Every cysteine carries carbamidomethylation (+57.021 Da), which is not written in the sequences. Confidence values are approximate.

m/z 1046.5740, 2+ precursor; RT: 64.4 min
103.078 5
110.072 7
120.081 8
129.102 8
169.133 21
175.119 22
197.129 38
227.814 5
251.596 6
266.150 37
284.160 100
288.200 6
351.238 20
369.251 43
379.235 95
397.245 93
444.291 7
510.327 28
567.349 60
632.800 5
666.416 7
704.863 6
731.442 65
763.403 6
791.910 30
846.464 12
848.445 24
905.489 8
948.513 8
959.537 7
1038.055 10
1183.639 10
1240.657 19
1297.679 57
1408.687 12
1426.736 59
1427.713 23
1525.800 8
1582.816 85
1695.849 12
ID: (+26.02)-VASLIGVEGGHSIDSSLGVLR - probable
Modified residues: an acetaldehyde adduct on the N-terminus
Mass error: +0.5 ppm
Explained intensity: 89%
Bonds covered: 15 of 20
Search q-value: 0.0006
Protein: Dipeptidase 1 (DPEP1, P16444)
Location: 134-154
Protein's organism: Homo sapiens
Residues whose order the peaks leave open: V1-A2, H11-S12, S15-L17, G18-V19
Peaks accounted for: 110.072 Imm-H; 169.133 a2; 175.119 y1; 197.129 b2; 266.150 b3-H2O; 284.160 b3; 288.200 y2; 369.251 a4; 379.235 b4-H2O; 397.245 b4; 444.291 y4; 510.327 b5; 567.349 b6; 666.416 b7; 704.863 y14-H2O²⁺; 731.442 y7; 763.403 y15²⁺; 791.910 y16²⁺; 846.464 y8; 848.445 y17²⁺; 948.513 y19²⁺; 959.537 y9; 1038.055 parent-NH3²⁺; 1183.639 y11; 1240.657 y12; 1297.679 y13; 1426.736 y14; 1525.800 y15; 1582.816 y16

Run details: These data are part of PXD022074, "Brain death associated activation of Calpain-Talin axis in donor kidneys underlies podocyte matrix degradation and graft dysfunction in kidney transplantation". Sample from Homo sapiens. The sample: run type: fraction series; material: kidney cortex biopsy, pooled; fraction: gel slice 13. The digestion used trypsin. For these measurements the instrument was Q Exactive HF.